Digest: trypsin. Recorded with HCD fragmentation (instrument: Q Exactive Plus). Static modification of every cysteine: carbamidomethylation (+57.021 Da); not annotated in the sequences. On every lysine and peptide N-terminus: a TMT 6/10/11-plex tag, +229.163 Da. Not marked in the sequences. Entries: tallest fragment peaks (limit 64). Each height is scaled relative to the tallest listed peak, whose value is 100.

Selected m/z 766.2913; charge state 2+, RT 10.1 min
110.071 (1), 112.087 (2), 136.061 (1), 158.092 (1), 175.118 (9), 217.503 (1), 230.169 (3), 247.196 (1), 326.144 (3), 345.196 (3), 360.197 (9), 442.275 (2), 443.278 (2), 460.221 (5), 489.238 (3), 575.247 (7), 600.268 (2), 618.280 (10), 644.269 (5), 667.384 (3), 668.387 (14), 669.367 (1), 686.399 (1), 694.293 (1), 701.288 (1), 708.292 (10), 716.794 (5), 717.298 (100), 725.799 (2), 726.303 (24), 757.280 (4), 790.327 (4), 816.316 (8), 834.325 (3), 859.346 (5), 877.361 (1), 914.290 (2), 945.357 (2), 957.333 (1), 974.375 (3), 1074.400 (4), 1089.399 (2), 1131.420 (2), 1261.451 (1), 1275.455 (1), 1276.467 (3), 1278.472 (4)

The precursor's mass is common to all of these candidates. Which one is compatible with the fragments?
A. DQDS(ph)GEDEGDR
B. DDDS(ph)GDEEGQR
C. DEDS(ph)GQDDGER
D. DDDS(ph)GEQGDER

Answer: B, DDDS(ph)GDEEGQR. Matches among the b and y ions: 2 for A, 10 for B, 2 for C and 6 for D.

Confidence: high
Fragment annotation: immonium R-NH3 112.09, y1-NH3 158.09, y1 175.12, tag ion 230.17, b1 345.20, y3 360.20, b2 460.22, y4 489.24, b3 575.25, y5-H2O 600.27, y5 618.28, b4-H3PO4 644.27, b5-H3PO4 701.29, precursor-H3PO4²⁺ 717.30, precursor-H2O²⁺ 757.28, y7 790.33, b6-H3PO4 816.32, y8-H3PO4 859.35, b6 914.29, b7-H3PO4 945.36, y8 957.33, y9-H3PO4 974.38, b8-H3PO4 1074.40, y10-H3PO4 1089.40, b9-H3PO4 1131.42